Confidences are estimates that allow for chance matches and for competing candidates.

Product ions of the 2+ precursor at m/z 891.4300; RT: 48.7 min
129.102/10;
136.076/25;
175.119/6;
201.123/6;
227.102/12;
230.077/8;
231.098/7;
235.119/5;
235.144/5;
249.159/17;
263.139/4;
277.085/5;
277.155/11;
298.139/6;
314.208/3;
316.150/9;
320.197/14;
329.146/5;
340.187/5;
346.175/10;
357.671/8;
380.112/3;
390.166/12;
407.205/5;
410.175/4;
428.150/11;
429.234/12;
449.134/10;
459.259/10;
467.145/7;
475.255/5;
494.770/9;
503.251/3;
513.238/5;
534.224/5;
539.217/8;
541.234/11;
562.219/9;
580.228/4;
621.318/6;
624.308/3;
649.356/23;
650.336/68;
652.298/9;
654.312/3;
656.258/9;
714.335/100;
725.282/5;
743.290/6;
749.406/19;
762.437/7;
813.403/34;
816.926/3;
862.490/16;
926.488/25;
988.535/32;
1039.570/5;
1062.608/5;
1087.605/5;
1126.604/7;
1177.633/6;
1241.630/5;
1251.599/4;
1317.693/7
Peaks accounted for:
y1 +R 175.12
y6 714.34
y7 +V 813.40
y7^2+ 407.21
y8 +L 926.49
y9 +I 1039.57
y10 +S 1126.60
y11 +D 1241.63
y11^2+ 621.32
b2 +YI 277.16
b3 +C(triox) 428.15
b4 +L 541.23
b5 +D 656.26
b6 +S 743.29
y6-CH4SO 650.34
y7-CH4SO 749.41
y8-CH4SO 862.49
y10-CH4SO 1062.61
y11-CH4SO 1177.63
b6-H2O 725.28
a2 249.16
a4 513.24
int. LDS-H2O 298.14
int. SIL 314.21
int. LDS 316.15
int. C(triox)LD 380.11
int. LDSI 429.23
int. C(triox)LDS 467.15
Imm-Y 136.08
First choice: YIC(triox)LDSILVPHTM(ox)GR (85%)
PTMs: trioxidation on C3 and oxidation on M13; Precursor mass error: -1.9 ppm; Intensity explained: 62%; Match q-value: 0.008; Measured neutral mass: 1780.845 Da; Residues the ladder does not order: Y1-I2, P10-G14

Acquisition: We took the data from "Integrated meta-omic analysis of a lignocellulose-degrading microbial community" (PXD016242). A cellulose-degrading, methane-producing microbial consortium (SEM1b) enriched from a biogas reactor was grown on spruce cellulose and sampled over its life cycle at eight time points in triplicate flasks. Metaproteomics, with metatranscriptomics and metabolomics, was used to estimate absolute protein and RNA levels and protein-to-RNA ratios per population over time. The sample: organism: SEM1b microbial consortium (Ruminiclostridium thermocellum, Coprothermobacter proteolyticus, Methanothermobacter thermautotrophicus and others); material: cells from culture; medium: spruce cellulose medium; time: 13 h. Proteins were subjected to digestion with trypsin. Mass spectrometer: Q Exactive. Fragmentation method: HCD.